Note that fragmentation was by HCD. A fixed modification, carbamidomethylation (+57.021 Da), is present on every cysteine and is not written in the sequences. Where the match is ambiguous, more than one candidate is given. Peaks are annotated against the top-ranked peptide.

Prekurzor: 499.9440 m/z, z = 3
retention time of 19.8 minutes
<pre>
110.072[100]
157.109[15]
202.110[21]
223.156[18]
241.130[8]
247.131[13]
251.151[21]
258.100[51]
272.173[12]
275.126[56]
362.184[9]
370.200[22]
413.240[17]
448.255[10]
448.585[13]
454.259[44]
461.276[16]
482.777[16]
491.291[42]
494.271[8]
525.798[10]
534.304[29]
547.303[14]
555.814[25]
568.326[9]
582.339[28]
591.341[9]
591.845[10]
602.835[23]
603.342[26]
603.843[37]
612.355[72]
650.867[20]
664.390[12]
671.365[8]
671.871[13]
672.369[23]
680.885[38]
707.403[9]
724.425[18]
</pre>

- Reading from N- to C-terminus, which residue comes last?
  Arginine, R.

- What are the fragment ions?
  H immonium at 110.072, y1-H2O at 157.109, HL-CO internal at 223.156, a2 at 247.131, HL internal at 251.151, y2 at 272.173, b2 at 275.126, b3-H2O at 370.200, y11³⁺ at 454.259, y8-NH3²⁺ at 482.777, y8²⁺ at 491.291, precursor-NH3³⁺ at 494.271, y9-NH3²⁺ at 547.303, y9²⁺ at 555.814, y10-NH3²⁺ at 603.843, y10²⁺ at 612.355, y11-NH3²⁺ at 672.369, y11²⁺ at 680.885, y6-NH3 at 707.403, y6 at 724.425

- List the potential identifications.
  HHLETRPAQRPR
Posterior probability: 99%